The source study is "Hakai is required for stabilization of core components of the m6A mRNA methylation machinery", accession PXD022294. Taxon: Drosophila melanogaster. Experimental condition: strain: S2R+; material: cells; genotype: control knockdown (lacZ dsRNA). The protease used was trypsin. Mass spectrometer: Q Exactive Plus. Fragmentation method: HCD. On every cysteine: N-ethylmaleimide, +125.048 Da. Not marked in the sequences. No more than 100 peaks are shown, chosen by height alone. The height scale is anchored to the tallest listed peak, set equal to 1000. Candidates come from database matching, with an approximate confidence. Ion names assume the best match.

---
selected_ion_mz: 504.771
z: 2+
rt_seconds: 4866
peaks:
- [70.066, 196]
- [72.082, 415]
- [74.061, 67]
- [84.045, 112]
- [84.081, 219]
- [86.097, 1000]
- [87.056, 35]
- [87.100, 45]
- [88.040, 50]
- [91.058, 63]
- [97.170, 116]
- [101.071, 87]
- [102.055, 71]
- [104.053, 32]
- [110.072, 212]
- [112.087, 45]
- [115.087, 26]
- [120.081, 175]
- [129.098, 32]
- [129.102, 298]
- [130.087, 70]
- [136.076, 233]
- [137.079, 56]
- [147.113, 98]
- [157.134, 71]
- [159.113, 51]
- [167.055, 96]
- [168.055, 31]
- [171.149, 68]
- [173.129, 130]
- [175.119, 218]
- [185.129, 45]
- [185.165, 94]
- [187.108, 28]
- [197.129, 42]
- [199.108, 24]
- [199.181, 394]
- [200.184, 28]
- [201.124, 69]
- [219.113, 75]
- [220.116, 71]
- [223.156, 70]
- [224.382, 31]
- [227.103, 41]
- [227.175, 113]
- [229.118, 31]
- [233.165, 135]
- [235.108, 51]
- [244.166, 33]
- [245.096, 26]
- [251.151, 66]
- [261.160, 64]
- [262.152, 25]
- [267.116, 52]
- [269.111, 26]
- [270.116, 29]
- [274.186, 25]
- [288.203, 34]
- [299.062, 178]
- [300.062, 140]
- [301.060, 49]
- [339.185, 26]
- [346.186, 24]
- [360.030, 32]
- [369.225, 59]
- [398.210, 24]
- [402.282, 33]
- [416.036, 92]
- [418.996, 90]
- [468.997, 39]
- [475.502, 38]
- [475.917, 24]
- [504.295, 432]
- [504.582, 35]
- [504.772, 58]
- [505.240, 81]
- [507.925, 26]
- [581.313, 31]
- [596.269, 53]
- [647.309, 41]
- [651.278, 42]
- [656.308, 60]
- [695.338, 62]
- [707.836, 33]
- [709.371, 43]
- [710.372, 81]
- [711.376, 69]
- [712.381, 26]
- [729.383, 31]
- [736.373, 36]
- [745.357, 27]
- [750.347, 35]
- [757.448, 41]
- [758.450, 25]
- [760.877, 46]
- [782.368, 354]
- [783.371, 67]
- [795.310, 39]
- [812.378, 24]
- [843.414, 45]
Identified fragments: 147.113 = y1, 596.269 = y5, 695.338 = y6, 782.368 = y7, 227.175 = b2, 129.102 = y1-H2O, 130.087 = y1-NH3, 199.181 = a2, 504.772 = precursor++, 72.082 = Imm-V, 84.081 = Imm-K-NH3, 86.097 = Imm-L/I, 87.056 = Imm-N, 88.040 = Imm-D, 136.076 = Imm-Y, 87.100 = Imm-L/I iso1, 137.079 = Imm-Y iso1, 200.184 = a2 iso1, 783.371 = y7 iso1
Proposed peptide: LISVDGNYK - 99%
Mods: none
Calculated mass: 1007.5288 Da
Bonds covered: 4 of 8
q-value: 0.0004
Precursor neutral mass: 1007.527 Da
Order not shown by the fragments: D5-Y8